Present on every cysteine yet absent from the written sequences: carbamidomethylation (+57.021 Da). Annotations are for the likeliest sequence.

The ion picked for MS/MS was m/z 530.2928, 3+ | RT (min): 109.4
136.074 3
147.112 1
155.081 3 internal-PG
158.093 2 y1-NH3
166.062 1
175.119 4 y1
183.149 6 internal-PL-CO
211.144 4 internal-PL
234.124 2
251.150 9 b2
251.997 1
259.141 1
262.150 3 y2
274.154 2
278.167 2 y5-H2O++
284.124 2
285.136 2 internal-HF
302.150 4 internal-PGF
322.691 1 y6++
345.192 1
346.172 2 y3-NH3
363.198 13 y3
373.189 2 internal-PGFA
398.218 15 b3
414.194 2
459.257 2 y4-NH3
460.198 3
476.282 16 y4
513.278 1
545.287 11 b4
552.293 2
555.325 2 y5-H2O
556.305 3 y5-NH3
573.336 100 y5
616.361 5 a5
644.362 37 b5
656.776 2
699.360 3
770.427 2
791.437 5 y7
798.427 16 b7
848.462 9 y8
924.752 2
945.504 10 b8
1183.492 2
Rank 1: LHFFVPGFAPLTSR [99%]
Mods: none; Molecular formula: C78H113N19O17; Monoisotopic mass: 1587.8562 Da; Precursor mass error: +0.2 ppm; Bonds covered: 12 of 13; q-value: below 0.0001; Protein: Tubulin beta chain (g.28965, A0A1B6FQ04); Stretches of unproven order: L1-H2

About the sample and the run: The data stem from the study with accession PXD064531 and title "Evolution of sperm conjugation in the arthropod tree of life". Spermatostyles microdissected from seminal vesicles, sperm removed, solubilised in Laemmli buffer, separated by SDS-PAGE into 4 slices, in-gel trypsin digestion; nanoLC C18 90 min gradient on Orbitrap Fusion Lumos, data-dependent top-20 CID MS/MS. Sample details: organism: Cuerna striata; material: spermatostyles (pooled from several males); extract: SDS-PAGE gel slice, in-gel tryptic digest; fraction: gel slice 2. Digest: trypsin. Acquired on Orbitrap Fusion Lumos.